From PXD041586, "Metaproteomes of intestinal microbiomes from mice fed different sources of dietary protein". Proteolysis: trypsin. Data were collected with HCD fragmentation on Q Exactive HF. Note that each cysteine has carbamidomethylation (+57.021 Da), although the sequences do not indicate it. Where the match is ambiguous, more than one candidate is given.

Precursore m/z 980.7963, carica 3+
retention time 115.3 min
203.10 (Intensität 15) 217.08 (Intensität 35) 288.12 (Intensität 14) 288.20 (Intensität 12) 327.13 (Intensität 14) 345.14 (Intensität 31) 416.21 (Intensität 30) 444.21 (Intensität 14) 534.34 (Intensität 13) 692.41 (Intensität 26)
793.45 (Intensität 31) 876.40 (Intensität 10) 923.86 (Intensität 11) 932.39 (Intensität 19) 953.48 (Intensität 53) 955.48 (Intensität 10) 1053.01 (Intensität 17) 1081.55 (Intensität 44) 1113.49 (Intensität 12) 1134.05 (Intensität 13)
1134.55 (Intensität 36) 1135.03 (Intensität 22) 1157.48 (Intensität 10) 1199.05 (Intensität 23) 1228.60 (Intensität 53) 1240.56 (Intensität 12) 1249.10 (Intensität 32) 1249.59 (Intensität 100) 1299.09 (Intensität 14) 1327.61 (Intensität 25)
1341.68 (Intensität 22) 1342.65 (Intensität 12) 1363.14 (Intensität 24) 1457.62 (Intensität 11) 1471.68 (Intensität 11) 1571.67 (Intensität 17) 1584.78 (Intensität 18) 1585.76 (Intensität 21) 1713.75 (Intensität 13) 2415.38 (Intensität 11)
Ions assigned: y2 at 288.20, y4 at 534.34, y6 at 692.41, y7 at 793.45, y8 at 953.48, y9 at 1081.55, y10 at 1228.60, y11 at 1341.68, y13 at 1584.78, y18^2+ at 1134.05, y20^2+ at 1249.10, b2 at 217.08, b3 at 288.12, b4 at 345.14, b5 at 444.21, y20-NH3^2+ at 1240.56, b4-H2O at 327.13, a5 at 416.21
Proposed sequence: SEAGVTEYFDEKNELFQCTGTFVIR
Probability correct: 99%
Other candidates: none in contention
Formula: C130H194N32O44S
Theoretical neutral mass: 2939.3647 Da
Precursor error: +0.8 ppm
Explained intensity: 51%
Backbone bonds with an ion: 14 of 24
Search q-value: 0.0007